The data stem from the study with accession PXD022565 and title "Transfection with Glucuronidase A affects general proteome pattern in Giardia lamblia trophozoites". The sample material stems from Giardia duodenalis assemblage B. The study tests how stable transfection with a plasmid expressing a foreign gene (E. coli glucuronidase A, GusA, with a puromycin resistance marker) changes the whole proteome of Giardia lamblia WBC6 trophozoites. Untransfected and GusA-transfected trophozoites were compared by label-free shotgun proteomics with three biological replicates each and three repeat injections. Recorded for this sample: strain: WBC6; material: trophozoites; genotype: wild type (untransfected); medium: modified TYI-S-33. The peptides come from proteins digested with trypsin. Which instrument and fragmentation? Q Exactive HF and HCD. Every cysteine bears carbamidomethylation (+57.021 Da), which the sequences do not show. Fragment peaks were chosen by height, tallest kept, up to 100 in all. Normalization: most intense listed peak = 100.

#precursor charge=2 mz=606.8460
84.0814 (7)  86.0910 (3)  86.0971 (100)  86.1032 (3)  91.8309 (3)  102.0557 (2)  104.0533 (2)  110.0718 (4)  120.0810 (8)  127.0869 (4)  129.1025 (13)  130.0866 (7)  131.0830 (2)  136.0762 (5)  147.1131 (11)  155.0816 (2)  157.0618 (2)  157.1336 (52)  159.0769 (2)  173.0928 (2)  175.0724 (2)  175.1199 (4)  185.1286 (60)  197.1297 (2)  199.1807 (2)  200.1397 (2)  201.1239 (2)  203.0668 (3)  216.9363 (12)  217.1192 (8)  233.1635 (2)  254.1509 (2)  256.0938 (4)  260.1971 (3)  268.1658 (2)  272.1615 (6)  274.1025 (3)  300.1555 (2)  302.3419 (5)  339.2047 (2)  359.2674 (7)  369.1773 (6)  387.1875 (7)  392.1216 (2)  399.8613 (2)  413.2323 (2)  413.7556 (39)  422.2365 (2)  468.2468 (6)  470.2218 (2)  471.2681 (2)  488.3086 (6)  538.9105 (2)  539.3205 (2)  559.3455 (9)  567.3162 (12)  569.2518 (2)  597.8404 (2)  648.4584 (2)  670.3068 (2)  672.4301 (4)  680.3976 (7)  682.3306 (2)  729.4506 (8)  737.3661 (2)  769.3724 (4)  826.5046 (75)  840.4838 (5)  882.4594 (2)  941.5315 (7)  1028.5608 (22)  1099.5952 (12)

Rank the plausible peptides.
  IASDPGLAEVIK (0.99)

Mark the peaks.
{"imm. L/I": 86.10, "y8": 826.50, "b2": 185.13, "a2": 157.13, "y8++": 413.76, "y10": 1028.56, "y1-H2O": 129.10, "int. PGLAEV": 567.32, "y11": 1099.60, "y1": 147.11, "y5": 559.35, "y7": 729.45, "b4": 387.19, "y9": 941.53, "y1-NH3": 130.09, "y3": 359.27, "imm. K-NH3": 84.08, "b3": 272.16, "b4-H2O": 369.18, "int. PGLAE": 468.25, "y4": 488.31, "int. ASD-H2O": 256.09, "int. PG-CO": 127.09, "y6": 672.43, "int. ASD": 274.10, "y2": 260.20, "int. SD": 203.07, "imm. E": 102.06, "int. PG": 155.08, "int. AEV": 300.16, "int. PGL": 268.17, "int. AS": 159.08, "int. PGLA": 339.20, "b3-H2O": 254.15, "prec-H2O++": 597.84, "int. AS-CO": 131.08, "int. SD-CO": 175.07, "y9++": 471.27}

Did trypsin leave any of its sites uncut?
Missed sites: 0.

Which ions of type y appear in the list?
y1, y2, y3, y4, y5, y6, y7, y8, y9, y10 and y11.

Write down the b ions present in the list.
b2, b3 and b4.